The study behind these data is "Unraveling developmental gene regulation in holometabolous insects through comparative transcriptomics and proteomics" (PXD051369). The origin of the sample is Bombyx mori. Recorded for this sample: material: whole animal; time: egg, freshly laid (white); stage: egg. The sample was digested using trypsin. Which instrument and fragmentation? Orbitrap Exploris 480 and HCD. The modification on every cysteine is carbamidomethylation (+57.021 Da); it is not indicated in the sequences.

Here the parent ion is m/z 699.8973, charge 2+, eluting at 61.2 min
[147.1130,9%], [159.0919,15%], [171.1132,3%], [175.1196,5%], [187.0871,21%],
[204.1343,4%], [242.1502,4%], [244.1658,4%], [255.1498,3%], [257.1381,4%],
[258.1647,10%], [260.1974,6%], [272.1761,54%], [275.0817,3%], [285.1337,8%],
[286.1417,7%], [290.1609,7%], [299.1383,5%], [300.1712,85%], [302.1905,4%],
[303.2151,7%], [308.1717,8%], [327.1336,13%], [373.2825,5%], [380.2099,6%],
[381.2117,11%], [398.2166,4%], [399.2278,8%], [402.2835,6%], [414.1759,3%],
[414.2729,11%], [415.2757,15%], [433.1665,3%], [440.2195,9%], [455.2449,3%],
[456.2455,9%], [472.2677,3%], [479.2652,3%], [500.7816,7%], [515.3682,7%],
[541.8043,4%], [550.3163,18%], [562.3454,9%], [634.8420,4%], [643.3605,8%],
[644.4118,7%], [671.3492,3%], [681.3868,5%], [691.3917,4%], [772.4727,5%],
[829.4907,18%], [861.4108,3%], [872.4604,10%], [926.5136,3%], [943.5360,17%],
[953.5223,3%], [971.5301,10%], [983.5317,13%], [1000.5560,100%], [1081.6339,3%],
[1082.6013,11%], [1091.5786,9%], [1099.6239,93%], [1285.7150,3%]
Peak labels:
m/z 147.11: y1
m/z 303.22: y2
m/z 402.28: y3
m/z 515.37: y4
m/z 644.41: y5
m/z 772.47: y6
m/z 829.49: y7
m/z 943.54: y8
m/z 472.27: y8^2
m/z 1000.56: y9
m/z 500.78: y9^2
m/z 1099.62: y10
m/z 550.32: y10^2
m/z 1285.72: y11
m/z 643.36: y11^2
m/z 300.17: b2
m/z 926.51: y8-17
m/z 983.53: y9-17
m/z 1082.60: y10-17
m/z 541.80: y10-17^2
m/z 634.84: y11-17^2
m/z 272.18: a2
m/z 691.39: prec-17^2
m/z 159.09: immonium W
Best candidate: LWVGNGQEIVRK, 99%
Precursor mass error: +1.5 ppm
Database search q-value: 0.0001
Order not shown by the fragments: none